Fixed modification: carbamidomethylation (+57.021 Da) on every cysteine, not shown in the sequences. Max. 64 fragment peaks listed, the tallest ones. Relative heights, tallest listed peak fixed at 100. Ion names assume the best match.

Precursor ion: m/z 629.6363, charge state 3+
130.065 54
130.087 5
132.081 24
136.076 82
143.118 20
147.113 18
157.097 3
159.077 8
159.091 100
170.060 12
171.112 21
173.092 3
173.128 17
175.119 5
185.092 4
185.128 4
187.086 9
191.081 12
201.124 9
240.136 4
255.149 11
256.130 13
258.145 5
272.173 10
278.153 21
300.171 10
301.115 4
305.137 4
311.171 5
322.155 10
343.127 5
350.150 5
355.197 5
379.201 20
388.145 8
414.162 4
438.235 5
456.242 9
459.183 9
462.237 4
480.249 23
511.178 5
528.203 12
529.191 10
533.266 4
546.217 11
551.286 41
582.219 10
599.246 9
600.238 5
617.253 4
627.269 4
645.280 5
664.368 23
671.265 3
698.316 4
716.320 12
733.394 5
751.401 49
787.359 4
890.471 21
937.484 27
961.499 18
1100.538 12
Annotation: 147.113 y1 +K, 278.153 y2 +M, 379.201 y3 +T, 480.249 y4 +T, 551.286 y5 +A, 664.368 y6 +I, 751.401 y7 +S, 937.484 y8 +W, 1100.538 y9 +Y, 171.112 b2 +VA, 258.145 b3 +S, 645.280 b7, 716.320 b8 +A, 787.359 b9 +A, 130.087 y1-NH3, 462.237 y4-H2O, 733.394 y7-H2O, 240.136 b3-H2O, 311.171 b4-H2O, 627.269 b7-H2O, 698.316 b8-H2O, 143.118 a2, 159.077 int. AS, 173.092 int. AT, 173.128 int. SI-CO, 185.128 int. IA, 201.124 int. SI, 301.115 int. DNA, 322.155 int. YW-CO, 350.150 int. YW, 388.145 int. ASDN, 136.076 imm. Y, 159.091 imm. W
ID: VASASDNAAYWSIATTMK (almost certain)
Chemical formula: C82H127N21O28S
Calculated monoisotopic mass: 1885.8880 Da
Mass error: -0.5 ppm
Explained intensity: 64%
Cleavages seen: 13 of 17
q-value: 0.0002
Stretches of unproven order: V1-A2, A4-N7

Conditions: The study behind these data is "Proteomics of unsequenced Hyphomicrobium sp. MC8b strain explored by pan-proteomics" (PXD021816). Organism(s): Hyphomicrobium sp. MC8b. Recorded for this sample: strain: MC8b; material: cells; medium: mineral minimal medium; time: exponential phase; genome: PRJEB40967. Proteolysis was carried out with trypsin. MS instrument: Q Exactive HF.